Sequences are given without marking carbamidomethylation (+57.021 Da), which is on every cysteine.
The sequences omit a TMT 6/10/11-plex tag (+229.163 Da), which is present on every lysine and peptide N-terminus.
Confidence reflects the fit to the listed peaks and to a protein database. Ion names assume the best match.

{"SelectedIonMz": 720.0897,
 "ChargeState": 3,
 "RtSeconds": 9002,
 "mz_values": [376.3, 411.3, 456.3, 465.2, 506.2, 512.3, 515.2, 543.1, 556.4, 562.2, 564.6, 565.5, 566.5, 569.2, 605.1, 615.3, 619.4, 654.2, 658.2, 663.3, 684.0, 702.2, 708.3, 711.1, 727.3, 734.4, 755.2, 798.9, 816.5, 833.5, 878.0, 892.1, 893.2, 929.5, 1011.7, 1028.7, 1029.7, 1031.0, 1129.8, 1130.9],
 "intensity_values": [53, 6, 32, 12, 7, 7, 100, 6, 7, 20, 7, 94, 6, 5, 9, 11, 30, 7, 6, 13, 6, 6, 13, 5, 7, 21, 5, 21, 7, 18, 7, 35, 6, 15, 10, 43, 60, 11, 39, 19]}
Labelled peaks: 515.2 b8^2 | 565.5 b9^2 | 1029.7 y7 | 376.3 y1 | 1028.7 b8 | 1129.8 b9 | 892.1 b15^2 | 619.4 y3 | 734.4 y4 | 798.9 b14^2 | 562.2 y2 | 1130.9 b9 iso1 | 833.5 y5 | 929.5 b7 | 615.3 y9^2 | 1011.7 y7-18 | 605.1 b10-18^2 | 556.4 b9-18^2
Putative IDs:
1) VSLDATLVTPVVDGWK | 0.99
Precursor mass error: +1.0 ppm
Intensity explained: 76%
Bonds covered: 8 of 15
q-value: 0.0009
Specificity: one end was not made by the enzyme

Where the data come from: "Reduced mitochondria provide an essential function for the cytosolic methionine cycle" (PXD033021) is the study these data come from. The sample was taken from Paratrimastix pyriformis. Sample conditions: material: cells; tmt channels: differential centrifugation subcellular fractions (LOPIT). Digested with trypsin. Instrument: Orbitrap Fusion; fragmentation: CID. Fragments were measured at unit resolution, so match them within 0.5 m/z.